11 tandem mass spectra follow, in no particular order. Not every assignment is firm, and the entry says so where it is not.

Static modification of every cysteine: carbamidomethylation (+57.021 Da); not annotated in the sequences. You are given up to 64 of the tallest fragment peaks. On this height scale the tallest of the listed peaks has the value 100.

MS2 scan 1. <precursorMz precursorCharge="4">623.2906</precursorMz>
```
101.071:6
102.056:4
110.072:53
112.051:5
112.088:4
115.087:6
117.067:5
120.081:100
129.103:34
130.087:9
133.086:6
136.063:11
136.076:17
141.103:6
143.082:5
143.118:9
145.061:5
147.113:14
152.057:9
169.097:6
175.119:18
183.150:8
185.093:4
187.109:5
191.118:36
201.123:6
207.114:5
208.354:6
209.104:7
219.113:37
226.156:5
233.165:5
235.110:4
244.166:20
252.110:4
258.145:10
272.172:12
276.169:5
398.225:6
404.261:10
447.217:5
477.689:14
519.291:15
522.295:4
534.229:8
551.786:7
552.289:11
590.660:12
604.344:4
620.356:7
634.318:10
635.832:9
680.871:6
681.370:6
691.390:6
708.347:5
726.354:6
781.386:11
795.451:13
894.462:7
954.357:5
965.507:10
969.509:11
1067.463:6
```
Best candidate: SGIFSSHHDDQLVSSPSQRT[+79.9663]PK
Confidence: likely
Not ruled out: SGIFSSHHDDQLVSSPS[+79.9663]QRTPK [long shot]
These differ only in where the modification sits.
Source protein: EDC4-like protein pdc1 beta-propeller domain-containing protein (NCU05375, V5IPU5)
Ions assigned, taking the likeliest candidate:
ion	m/z
immonium Q	101.071
immonium H	110.072
immonium R-NH3	112.088
a2+	117.067
immonium F	120.081
y1-H2O+	129.103
y1-NH3+	130.087
b2+	145.061
y1+	147.113
y2-H2O+	226.156
y2+	244.166
b3+	258.145
y7-H3PO4++	398.225
y7++	447.217
y7-H3PO4+	795.451
y9-H3PO4+	969.509

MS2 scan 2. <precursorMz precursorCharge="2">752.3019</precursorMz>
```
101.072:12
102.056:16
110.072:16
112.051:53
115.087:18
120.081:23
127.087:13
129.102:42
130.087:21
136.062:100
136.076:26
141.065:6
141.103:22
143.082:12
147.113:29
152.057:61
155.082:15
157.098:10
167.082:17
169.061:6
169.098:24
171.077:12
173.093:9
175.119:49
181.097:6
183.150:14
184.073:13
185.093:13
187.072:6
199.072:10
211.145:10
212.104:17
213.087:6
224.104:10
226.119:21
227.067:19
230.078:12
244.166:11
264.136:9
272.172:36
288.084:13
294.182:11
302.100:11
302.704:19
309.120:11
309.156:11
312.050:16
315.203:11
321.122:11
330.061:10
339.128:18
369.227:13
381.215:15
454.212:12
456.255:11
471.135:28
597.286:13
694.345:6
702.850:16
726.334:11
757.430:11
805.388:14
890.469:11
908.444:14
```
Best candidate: NDGPNS[+79.9663]LESESFK
Confidence: very likely
Not ruled out: n/a
Source protein: C2H2-type domain-containing protein (NCU08159, Q7S4J1)
Ions assigned:
ion	m/z
immonium E	102.056
immonium F	120.081
y1-H2O+	129.102
y1-NH3+	130.087
y1+	147.113
b2+	230.078
y2+	294.182
y3+	381.215
y5+	597.286
y6+	726.334
y8-H3PO4+	908.444

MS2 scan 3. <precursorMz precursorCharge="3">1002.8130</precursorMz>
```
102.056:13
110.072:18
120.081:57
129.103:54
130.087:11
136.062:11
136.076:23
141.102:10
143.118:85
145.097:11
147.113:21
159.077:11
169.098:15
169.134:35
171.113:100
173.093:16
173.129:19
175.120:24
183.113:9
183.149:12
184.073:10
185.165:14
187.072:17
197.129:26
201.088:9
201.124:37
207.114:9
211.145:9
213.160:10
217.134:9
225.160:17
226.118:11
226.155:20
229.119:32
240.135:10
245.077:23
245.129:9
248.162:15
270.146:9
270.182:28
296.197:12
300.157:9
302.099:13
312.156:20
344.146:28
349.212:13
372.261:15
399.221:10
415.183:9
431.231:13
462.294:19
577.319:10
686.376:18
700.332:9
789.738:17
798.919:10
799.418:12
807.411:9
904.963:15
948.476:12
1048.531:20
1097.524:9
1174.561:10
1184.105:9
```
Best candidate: AVVEDEGISLSPDS[+79.9663]PKKTEHTEDLTTK
Confidence: very likely
Not ruled out: n/a
Source protein: AMP-activated protein kinase glycogen-binding domain-containing protein (NCU06247, Q7SBR0)
Ions assigned:
ion	m/z
immonium E	102.056
immonium H	110.072
y1-H2O+	129.103
y1-NH3+	130.087
a2+	143.118
y1+	147.113
b2+	171.113
y2+	248.162
b3+	270.182
int EGI	300.157
int DEG	302.099
int VED	344.146
y3+	349.212
b4+	399.221
int DEGI	415.183
y4+	462.294
y5+	577.319
y14-H3PO4++	798.919
y14-H3PO4++ M+1	799.418
y7+	807.411
y16-H3PO4++	904.963
y17-H3PO4++	948.476
y19-H3PO4++	1048.531
y19++	1097.524
y10+	1174.561

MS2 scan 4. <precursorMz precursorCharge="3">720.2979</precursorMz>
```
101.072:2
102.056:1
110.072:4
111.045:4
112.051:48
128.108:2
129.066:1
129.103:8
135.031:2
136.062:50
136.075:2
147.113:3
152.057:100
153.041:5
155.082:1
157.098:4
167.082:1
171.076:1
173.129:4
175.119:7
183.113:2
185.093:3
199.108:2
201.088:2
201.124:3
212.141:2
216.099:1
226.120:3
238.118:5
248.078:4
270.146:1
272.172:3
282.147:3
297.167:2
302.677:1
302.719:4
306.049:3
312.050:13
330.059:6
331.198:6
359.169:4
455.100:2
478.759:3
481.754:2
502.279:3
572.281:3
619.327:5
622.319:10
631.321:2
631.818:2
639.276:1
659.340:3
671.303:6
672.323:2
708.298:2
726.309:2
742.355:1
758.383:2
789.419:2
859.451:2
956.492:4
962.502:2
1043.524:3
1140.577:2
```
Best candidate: AES[+79.9663]SASAAS[+79.9663]PPSPTVAQEPSK
Confidence: long shot
Not ruled out: AESS[+79.9663]ASAAS[+79.9663]PPSPTVAQEPSK [long shot]; AESSAS[+79.9663]AAS[+79.9663]PPSPTVAQEPSK [long shot]
These differ only in where the modification sits.
Source protein: Vacuolar membrane protease (9G6.250, Q1K7M0)
Ions assigned, taking the likeliest candidate:
ion	m/z
immonium Q	101.072
immonium E	102.056
y1-H2O+	129.103
y1+	147.113
y3-H2O++	157.098
b2+	201.088
y3+	331.198
y9++	478.759
y12++	619.327
y6+	659.340
y8+	859.451
y9+	956.492
y10+	1043.524
y11+	1140.577

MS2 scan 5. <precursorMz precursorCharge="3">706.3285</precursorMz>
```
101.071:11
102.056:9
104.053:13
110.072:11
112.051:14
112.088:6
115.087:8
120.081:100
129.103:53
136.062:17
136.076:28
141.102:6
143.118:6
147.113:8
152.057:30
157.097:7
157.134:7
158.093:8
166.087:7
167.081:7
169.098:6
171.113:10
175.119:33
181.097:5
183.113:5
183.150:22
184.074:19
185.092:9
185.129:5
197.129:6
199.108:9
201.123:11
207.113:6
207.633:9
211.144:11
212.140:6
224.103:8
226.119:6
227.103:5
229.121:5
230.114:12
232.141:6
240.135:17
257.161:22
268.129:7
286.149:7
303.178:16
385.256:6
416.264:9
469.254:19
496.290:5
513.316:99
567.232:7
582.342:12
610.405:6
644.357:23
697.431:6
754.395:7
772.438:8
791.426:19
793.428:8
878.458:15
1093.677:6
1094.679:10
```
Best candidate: EKLES[+79.9663]NGGSGSLSFMPIAGR
Confidence: long shot
Not ruled out: EKLESNGGSGS[+79.9663]LSFMPIAGR [long shot]; EKLESNGGS[+79.9663]GSLSFMPIAGR [long shot]
These differ only in where the modification sits.
Source protein: Spindle poison sensitivity protein Scp3 (NCU05007, Q7RWD0)
Ions assigned, taking the likeliest candidate:
ion	m/z
a1+	102.056
immonium M	104.053
immonium R-NH3	112.088
immonium F	120.081
int IA-CO	157.134
y1-NH3+	158.093
y1+	175.119
int SL-H2O	183.113
int PI-CO	183.150
int IA	185.129
int SL	201.123
int PI	211.144
y2+	232.141
b2-H2O+	240.135
y5++	257.161
y3-NH3+	286.149
y3+	303.178
y4+	416.264
y5-NH3+	496.290
y5+	513.316
y6+	644.357
y7+	791.426
y8+	878.458

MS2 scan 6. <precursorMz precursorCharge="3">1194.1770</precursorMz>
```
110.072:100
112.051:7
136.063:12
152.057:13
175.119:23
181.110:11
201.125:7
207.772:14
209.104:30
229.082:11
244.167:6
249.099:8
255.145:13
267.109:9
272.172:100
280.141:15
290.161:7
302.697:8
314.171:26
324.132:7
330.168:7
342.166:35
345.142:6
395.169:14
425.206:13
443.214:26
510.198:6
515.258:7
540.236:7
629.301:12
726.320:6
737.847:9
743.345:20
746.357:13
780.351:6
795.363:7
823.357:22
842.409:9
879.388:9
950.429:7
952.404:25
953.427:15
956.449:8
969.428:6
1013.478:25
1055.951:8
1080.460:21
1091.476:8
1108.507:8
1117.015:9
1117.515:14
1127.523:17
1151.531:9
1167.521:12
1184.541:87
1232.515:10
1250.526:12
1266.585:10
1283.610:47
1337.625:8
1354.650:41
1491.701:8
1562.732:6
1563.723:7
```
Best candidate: [+42.0106]-ADITDQHEQTS[+79.9663]PTELDDAHAVGNGNVNNNEPR
Confidence: very likely
Not ruled out: n/a
Source protein: MADS box protein (NCU07430, Q7SF22)
Ions assigned:
ion	m/z
immonium H	110.072
y1+	175.119
int AH-CO	181.110
int AH	209.104
b2+	229.082
int HE-H2O	249.099
y2-NH3+	255.145
int HE	267.109
y2+	272.172
int AHA	280.141
a3+	314.171
int DAH	324.132
int DIT	330.168
b3+	342.166
int TDQ	345.142
int QHE	395.169
b4-H2O+	425.206
b4+	443.214
int DQHE	510.198
y4+	515.258
b5-H2O+	540.236
y5+	629.301
y6-NH3+	726.320
y14-NH3++	737.847
y6+	743.345
y14++	746.357
a7+	795.363
b7+	823.357
y7+	842.409
b8+	952.404
y8+	956.449
y9+	1013.478
b9+	1080.460
y21-NH3++	1108.507
y21++	1117.015
y21++ M+1	1117.515
y10+	1127.523
y22-H3PO4++	1151.531
y11-NH3+	1167.521
y11+	1184.541
b11-H3PO4+	1250.526
y12-NH3+	1266.585
y12+	1283.610
y13-NH3+	1337.625
y13+	1354.650
y14+	1491.701
y15+	1562.732
y15+ M+1	1563.723

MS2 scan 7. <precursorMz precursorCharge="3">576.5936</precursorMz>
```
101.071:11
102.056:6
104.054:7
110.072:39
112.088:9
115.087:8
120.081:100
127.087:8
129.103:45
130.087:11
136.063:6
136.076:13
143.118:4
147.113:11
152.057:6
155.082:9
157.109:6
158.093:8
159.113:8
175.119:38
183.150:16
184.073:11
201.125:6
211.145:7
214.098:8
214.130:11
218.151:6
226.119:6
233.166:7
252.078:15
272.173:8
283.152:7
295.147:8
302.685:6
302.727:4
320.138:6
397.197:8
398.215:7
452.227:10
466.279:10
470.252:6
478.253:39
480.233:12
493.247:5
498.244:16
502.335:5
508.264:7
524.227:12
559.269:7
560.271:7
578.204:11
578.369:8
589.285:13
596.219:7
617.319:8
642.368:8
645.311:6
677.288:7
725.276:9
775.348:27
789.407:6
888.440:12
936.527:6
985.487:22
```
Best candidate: RGS[+79.9663]NTFPLGEHNYR
Confidence: near certain
Not ruled out: n/a
Source protein: Phosphoinositide phospholipase C (NCU01266, Q7S7C6)
Ions assigned:
ion	m/z
immonium E	102.056
immonium H	110.072
immonium R-NH3	112.088
immonium F	120.081
immonium Y	136.076
y1-H2O+	157.109
y1-NH3+	158.093
y1+	175.119
int PL-CO	183.150
int PL	211.145
b2+	214.130
b3-H3PO4+	283.152
y4++	295.147
b4-H3PO4+	397.197
y3+	452.227
y8++	493.247
b5-H3PO4+	498.244
b5-H2O+	578.204
y4+	589.285
b5+	596.219
b6-H3PO4+	645.311
b6-H2O+	725.276
y6+	775.348
y7+	888.440
y8+	985.487

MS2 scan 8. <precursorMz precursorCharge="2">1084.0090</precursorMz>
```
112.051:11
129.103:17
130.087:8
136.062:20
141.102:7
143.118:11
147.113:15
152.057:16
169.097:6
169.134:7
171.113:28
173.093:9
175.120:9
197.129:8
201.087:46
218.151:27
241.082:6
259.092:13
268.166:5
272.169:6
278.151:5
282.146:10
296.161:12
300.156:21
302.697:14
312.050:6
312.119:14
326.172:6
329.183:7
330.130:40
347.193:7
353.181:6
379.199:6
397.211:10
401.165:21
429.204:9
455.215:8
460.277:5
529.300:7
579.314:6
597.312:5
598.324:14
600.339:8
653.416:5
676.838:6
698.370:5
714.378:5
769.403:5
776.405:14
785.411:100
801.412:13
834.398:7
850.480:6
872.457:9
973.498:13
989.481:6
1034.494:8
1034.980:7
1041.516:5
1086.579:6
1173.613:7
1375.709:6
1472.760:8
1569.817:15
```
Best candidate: VAEEAPPTTSLTASNAS[+79.9663]LEAK
Confidence: near certain
Not ruled out: n/a
Source protein: Glucan synthesis regulatory protein (cot-2, P38678)
Ions assigned:
ion	m/z
y1-H2O+	129.103
y1-NH3+	130.087
int AP-CO	141.102
a2+	143.118
y1+	147.113
int AP	169.097
b2+	171.113
int TA	173.093
int AE	201.087
y2+	218.151
int EE-H2O	241.082
int EE	259.092
int PPT-H2O	278.151
b3-H2O+	282.146
int PPT	296.161
b3+	300.156
int AEE-H2O	312.119
y3-H2O+	329.183
int AEE	330.130
y3+	347.193
int PPTT	397.211
int AEEA	401.165
y4+	460.277
y5-H3PO4+	529.300
y6-H3PO4+	600.339
y7-H3PO4+	714.378
y16-H3PO4++	785.411
y8-H3PO4+	801.412
y16++	834.398
y10-H3PO4+	973.498
y11-H3PO4+	1086.579
y12-H3PO4+	1173.613
y14-H3PO4+	1375.709
y15-H3PO4+	1472.760
y16-H3PO4+	1569.817

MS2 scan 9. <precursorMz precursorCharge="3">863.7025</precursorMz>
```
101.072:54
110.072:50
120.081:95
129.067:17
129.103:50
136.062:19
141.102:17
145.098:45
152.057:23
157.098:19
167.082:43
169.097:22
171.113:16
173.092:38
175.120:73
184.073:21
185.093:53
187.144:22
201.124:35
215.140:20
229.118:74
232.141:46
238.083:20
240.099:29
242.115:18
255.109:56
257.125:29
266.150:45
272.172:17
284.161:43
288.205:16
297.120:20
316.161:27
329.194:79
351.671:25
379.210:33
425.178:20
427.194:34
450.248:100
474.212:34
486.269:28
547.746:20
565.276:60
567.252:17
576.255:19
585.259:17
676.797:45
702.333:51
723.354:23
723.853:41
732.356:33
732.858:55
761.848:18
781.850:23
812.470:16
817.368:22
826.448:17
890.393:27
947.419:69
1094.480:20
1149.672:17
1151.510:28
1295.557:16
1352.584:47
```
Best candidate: TASGQS[+79.9663]AQQQGLGGSGFGGMHDAFGR
Confidence: toss-up
Not ruled out: TAS[+79.9663]GQSAQQQGLGGSGFGGMHDAFGR [toss-up]
These differ only in where the modification sits.
Source protein: RNA polymerase II degradation factor 1 (NCU07282, Q7S985)
Ions assigned, taking the likeliest candidate:
ion	m/z
immonium Q	101.072
immonium H	110.072
immonium F	120.081
a2+	145.098
int GL	171.113
b2+	173.092
y1+	175.120
y2+	232.141
b3-H2O+	242.115
int QQ	257.125
y6++	351.671
y3+	379.210
b5-H2O+	427.194
y4+	450.248
y9++	474.212
y10++	547.746
y5+	565.276
y11-H2O++	567.252
y11++	576.255
b7-H3PO4+	585.259
y14++	676.797
y6+	702.333
y16++	761.848
y17-NH3++	817.368
y8+	890.393
y9+	947.419
y10+	1094.480
y11+	1151.510
y13+	1295.557
y14+	1352.584

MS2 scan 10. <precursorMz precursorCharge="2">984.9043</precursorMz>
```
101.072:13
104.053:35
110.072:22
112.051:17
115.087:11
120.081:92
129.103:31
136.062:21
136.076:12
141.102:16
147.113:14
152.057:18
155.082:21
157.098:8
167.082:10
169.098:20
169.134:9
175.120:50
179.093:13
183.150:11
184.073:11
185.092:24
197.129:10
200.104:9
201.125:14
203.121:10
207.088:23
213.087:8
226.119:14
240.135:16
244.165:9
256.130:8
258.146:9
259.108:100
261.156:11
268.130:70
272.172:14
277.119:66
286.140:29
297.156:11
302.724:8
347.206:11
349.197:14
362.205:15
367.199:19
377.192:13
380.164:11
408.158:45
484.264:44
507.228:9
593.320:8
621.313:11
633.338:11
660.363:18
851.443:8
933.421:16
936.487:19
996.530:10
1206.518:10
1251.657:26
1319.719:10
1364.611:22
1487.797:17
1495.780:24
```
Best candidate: [+42.0106]-SFMVGTGS[+79.9663]FGNYDHTAR
Confidence: likely
Not ruled out: [+42.0106]-SFMVGT[+79.9663]GSFGNYDHTAR [long shot]
These differ only in where the modification sits.
Source protein: ABC transporter CDR4 (NCU05591, Q7S6X2)
Ions assigned, taking the likeliest candidate:
ion	m/z
immonium M	104.053
immonium H	110.072
immonium F	120.081
int VG-CO	129.103
immonium Y	136.076
int VG	157.098
y1+	175.120
int VGT-H2O	240.135
int VGT	258.146
b2-H2O+	259.108
b2+	277.119
y3+	347.206
a3+	380.164
b3+	408.158
y4+	484.264
b4+	507.228
y8+	933.421
y13-H3PO4+	1364.611

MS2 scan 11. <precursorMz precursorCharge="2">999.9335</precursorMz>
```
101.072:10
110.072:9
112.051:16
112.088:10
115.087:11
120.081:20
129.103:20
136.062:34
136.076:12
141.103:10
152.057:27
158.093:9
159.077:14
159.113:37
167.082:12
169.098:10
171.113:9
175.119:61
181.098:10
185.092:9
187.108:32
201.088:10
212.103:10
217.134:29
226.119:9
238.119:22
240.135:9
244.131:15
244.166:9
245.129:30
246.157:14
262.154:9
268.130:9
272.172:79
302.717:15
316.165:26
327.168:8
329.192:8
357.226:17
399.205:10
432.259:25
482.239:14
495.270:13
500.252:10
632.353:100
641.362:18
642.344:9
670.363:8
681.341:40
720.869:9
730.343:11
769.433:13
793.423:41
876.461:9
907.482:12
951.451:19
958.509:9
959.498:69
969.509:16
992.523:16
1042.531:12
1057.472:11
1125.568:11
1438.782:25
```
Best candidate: SVGTPFATT[+79.9663]PS[+79.9663]PTYSVAR
Confidence: toss-up
Not ruled out: SVGT[+79.9663]PFATTPS[+79.9663]PTYSVAR [long shot]; SVGTPFAT[+79.9663]TPS[+79.9663]PTYSVAR [long shot]
These differ only in where the modification sits.
Source protein: RNA binding protein (NCU00556, Q7SF93)
Ions assigned, taking the likeliest candidate:
ion	m/z
immonium R-NH3	112.088
immonium F	120.081
immonium Y	136.076
y1-NH3+	158.093
a2+	159.113
b2-H2O+	169.098
y1+	175.119
b2+	187.108
b3-H2O+	226.119
b3+	244.131
y2+	246.157
int PFA	316.165
b4-H2O+	327.168
y4+	432.259
y13-H3PO4++	730.343
y7+	793.423
y9-H3PO4+	959.498
y9+	1057.472

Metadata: This one is from Neurospora crassa. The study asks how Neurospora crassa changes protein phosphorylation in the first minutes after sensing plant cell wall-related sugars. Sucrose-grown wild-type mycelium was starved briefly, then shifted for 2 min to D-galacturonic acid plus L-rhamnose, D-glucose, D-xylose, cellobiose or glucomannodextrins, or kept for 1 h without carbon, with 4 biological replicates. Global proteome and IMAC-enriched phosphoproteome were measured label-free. Digested with trypsin. The data come from Q Exactive.